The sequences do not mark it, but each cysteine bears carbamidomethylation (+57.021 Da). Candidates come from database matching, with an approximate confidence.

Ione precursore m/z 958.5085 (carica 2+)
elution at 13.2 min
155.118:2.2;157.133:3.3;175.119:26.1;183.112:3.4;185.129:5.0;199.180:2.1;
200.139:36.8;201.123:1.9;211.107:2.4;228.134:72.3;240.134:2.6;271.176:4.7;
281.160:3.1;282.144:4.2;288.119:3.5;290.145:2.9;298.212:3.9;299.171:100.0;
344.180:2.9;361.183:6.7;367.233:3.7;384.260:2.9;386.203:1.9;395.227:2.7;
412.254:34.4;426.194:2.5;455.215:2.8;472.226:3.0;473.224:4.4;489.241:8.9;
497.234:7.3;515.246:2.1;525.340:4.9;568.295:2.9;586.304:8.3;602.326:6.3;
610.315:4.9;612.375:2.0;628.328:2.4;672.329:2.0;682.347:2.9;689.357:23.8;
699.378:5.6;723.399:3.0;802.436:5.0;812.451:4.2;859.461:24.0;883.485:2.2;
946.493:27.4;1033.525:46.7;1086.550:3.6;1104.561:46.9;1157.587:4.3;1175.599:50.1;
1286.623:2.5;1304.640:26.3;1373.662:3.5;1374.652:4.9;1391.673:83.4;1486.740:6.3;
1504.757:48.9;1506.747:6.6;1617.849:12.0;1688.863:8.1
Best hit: NIAIISEAASSGISLQADR (prob. 99%)
Mods: none
Chemical formula: C80H138N24O30
Theoretical neutral mass: 1915.0011 Da
Mass error: +0.7 ppm
Explained intensity: 91%
Bond coverage: 17 of 18
Observed mass: 1915.002 Da
Residues whose order the peaks leave open: N1-I2
Interpreted peaks: 175.12 [y1 +R] | 290.15 [y2 +D] | 361.18 [y3 +A] | 489.24 [y4 +Q] | 602.33 [y5 +L] | 689.36 [y6 +S] | 802.44 [y7 +I] | 859.46 [y8 +G] | 946.49 [y9 +S] | 1033.53 [y10 +S] | 1104.56 [y11 +A] | 1175.60 [y12 +A] | 1304.64 [y13 +E] | 1391.67 [y14 +S] | 1504.76 [y15 +I] | 1617.85 [y16 +I] | 228.13 [b2 +NI] | 299.17 [b3 +A] | 412.25 [b4 +I] | 525.34 [b5 +I] | 612.38 [b6 +S] | 812.45 [b8 +EA] | 883.49 [b9 +A] | 672.33 [y6-NH3] | 1086.55 [y11-H2O] | 1157.59 [y12-H2O] | 1286.62 [y13-H2O] | 1373.66 [y14-H2O] | 1374.65 [y14-NH3] | 1486.74 [y15-H2O] | 211.11 [b2-NH3] | 281.16 [b3-H2O] | 282.14 [b3-NH3] | 395.23 [b4-NH3] | 723.40 [b7-H2O] | 200.14 [a2] | 271.18 [a3] | 384.26 [a4] | 157.13 [internal IA-CO] | 183.11 [internal IS-H2O] | 185.13 [internal IA] | 201.12 [internal IS] | 288.12 [internal SEA] | 298.21 [internal IAI]

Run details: Protease used: trypsin. Note that the instrument was Orbitrap Fusion Lumos.